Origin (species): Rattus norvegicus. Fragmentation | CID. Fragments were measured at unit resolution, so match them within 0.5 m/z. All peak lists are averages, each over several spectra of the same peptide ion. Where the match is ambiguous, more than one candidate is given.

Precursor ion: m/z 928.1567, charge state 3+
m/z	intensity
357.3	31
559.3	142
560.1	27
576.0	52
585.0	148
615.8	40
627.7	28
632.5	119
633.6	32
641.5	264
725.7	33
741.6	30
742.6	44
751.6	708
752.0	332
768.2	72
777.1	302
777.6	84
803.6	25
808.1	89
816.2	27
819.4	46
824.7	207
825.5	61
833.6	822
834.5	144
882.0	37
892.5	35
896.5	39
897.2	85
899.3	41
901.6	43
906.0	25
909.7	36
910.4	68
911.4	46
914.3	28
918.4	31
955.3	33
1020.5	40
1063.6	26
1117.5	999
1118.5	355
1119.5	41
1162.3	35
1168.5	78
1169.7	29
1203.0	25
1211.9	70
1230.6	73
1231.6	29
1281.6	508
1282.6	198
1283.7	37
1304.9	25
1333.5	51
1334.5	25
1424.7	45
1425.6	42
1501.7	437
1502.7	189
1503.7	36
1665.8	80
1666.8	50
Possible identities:
1. LSRPATITDNVIPACLPSPNYVVADR | 0.90
Mods: none
Molecular formula: C122H200N34O38S
Calculated monoisotopic mass: 2781.4483 Da
Fragment ions: {"559.3": "y5", "1020.5": "y9", "1117.5": "y10", "1230.6": "y11", "615.8": "y11++", "1333.5": "y12", "1501.7": "y14", "751.6": "y14++", "808.1": "y15++", "357.3": "b3", "1168.5": "b11", "585.0": "b11++", "1281.6": "b12", "641.5": "b12++", "777.1": "b15++", "1665.8": "b16", "833.6": "b16++", "882.0": "b17++", "1162.3": "b22++", "819.4": "y7-NH3", "632.5": "b12-H2O++", "824.7": "b16-H2O++ or b16-NH3++", "1118.5": "y10 isotope", "1169.7": "b11 isotope", "1231.6": "y11 isotope", "1282.6": "b12 isotope", "1334.5": "y12 isotope", "1502.7": "y14 isotope", "1666.8": "b16 isotope"}